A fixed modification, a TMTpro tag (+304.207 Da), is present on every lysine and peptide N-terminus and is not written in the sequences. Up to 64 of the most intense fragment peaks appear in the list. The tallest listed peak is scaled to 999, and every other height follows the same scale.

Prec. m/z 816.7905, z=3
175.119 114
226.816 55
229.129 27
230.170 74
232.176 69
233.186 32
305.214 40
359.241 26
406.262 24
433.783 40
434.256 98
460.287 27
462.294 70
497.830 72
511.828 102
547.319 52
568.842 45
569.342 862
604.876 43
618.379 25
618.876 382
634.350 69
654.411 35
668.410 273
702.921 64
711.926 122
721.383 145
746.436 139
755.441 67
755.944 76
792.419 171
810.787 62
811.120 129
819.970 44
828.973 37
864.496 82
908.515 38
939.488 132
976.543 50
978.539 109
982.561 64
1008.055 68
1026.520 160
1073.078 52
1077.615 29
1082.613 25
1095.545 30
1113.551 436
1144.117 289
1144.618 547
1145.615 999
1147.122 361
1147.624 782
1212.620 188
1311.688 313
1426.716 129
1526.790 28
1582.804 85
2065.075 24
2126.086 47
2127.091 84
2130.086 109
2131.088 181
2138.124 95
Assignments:
* 175.12 = y1+
* 359.24 = y3+
* 460.29 = y4+
* 547.32 = y5+
* 634.35 = y6+
* 721.38 = y7+
* 792.42 = y8+
* 939.49 = y9+
* 1026.52 = y10+
* 1113.55 = y11+
* 1212.62 = y12+
* 1311.69 = y13+
* 1426.72 = y14+
* 1582.80 = y16+
* 1008.06 = y17++
* 434.26 = b1+
* 433.78 = b2++
* 462.29 = b3++
* 511.83 = b4++
* 569.34 = b5++
* 618.88 = b6++
* 668.41 = b7++
* 711.93 = b8++
* 755.44 = b9++
* 828.97 = b10++
* 864.50 = b11++
* 229.13 = y2-NH3+
* 1095.55 = y11-H2O+
* 702.92 = b8-H2O++
* 746.44 = b9-H2O++
* 819.97 = b10-H2O++
* 406.26 = a1+
* 810.79 = precursor-H2O+++
* 811.12 = precursor-NH3+++
* 305.21 = tag ion
* 755.94 = b9++ isotope
Sequences that fit:
  EKGVDVVSSFASSSTLAR (99%)
Modified residues: only the fixed ones | Chemical formula: C94[13C]14H180N24[15N]4O35 | Precursor mass error: -0.8 ppm | Cleavages seen: 16 of 17

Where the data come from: Proteins were proteolysed with trypsin. Measurements were performed with Orbitrap Fusion Lumos as the instrument.